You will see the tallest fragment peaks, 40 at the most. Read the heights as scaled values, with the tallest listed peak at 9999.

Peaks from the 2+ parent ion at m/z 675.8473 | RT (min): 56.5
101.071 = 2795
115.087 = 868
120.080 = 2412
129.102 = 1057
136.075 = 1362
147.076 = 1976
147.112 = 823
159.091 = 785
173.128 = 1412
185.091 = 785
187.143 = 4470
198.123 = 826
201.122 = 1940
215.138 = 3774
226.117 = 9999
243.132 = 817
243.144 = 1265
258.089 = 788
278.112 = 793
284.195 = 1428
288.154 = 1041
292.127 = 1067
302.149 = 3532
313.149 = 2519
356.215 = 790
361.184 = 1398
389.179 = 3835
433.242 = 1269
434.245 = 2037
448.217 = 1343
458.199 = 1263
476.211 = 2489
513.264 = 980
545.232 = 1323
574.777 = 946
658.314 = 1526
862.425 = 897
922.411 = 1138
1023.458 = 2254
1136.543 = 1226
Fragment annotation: 147.112 is y1, 922.411 is y8, 1023.458 is y9, 1136.543 is y10, 215.138 is b2, 129.102 is y1-H2O, 187.143 is a2
Candidates, best first:
#1 TLITTMEELDGK: fairly high
Chemical formula: C57H99N13O22S | Monoisotopic mass: 1349.6748 Da | Mass error: +3.9 ppm | Cleavages seen: 4 of 11 | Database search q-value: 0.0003 | Source protein: Biogenesis of lysosome-related organelles complex 1 subunit 2-like (LOC116300402, A0A6P8I9C3) | Protein positions: 114-125 | Measured neutral mass: 1349.680 Da | Order not shown by the fragments: T1-L2, T5-G11

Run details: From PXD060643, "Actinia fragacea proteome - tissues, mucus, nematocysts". The sample material stems from Actinia fragacea. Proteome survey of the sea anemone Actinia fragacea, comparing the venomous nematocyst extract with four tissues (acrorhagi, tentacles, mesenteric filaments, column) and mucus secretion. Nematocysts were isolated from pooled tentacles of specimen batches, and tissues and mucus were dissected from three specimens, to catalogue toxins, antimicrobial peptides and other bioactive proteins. Conditions of this sample: extract: SDT buffer protein extract, trypsin digest. Digestion enzyme: trypsin. MS/MS acquired on Q Exactive HF.